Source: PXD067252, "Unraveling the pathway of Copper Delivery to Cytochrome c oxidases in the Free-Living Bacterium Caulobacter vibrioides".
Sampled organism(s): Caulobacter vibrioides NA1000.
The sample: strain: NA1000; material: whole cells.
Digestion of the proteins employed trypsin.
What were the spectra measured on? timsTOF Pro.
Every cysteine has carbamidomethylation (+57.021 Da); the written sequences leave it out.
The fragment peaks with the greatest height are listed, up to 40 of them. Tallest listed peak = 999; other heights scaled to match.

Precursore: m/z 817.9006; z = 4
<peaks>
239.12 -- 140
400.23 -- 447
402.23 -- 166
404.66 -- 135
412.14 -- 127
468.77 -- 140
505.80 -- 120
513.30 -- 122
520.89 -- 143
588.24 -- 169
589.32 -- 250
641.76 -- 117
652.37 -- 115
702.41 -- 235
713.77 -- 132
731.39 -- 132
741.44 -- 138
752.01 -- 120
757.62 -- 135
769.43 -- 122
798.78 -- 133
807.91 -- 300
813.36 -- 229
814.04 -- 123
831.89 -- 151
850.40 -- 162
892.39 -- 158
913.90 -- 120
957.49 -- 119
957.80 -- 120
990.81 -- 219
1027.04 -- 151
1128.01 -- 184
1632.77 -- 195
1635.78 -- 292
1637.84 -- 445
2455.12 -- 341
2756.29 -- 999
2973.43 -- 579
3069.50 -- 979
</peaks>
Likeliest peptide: AQVTIQVNGRPYMVGCEDGQEPHLTELAR (prob. 0.90)
Chemical formula: C138H222N42O46S2 | Share of listed intensity explained: 40% | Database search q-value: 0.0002 | Order not fixed by the main ion series: A1-Q2, Q6-G15, C16-E21, P22-H23, T25-R29
Peak annotations:
<peaks>
239.12 -- 140 (?)
400.23 -- 447 (b4)
402.23 -- 166 (?)
404.66 -- 135 (?)
412.14 -- 127 (?)
468.77 -- 140 (y8(2+))
505.80 -- 120 (?)
513.30 -- 122 (b5)
520.89 -- 143 (?)
588.24 -- 169 (?)
589.32 -- 250 (y5)
641.76 -- 117 (?)
652.37 -- 115 (?)
702.41 -- 235 (y6)
713.77 -- 132 (?)
731.39 -- 132 (?)
741.44 -- 138 (?)
752.01 -- 120 (?)
757.62 -- 135 (?)
769.43 -- 122 (?)
798.78 -- 133 (?)
807.91 -- 300 (b15(2+))
813.36 -- 229 (?)
814.04 -- 123 (?)
831.89 -- 151 (?)
850.40 -- 162 (?)
892.39 -- 158 (?)
913.90 -- 120 (?)
957.49 -- 119 (?)
957.80 -- 120 (?)
990.81 -- 219 (y26(3+))
1027.04 -- 151 (?)
1128.01 -- 184 (?)
1632.77 -- 195 (?)
1635.78 -- 292 (?)
1637.84 -- 445 (?)
2455.12 -- 341 (?)
2756.29 -- 999 (y24)
2973.43 -- 579 (?)
3069.50 -- 979 (y27)
</peaks>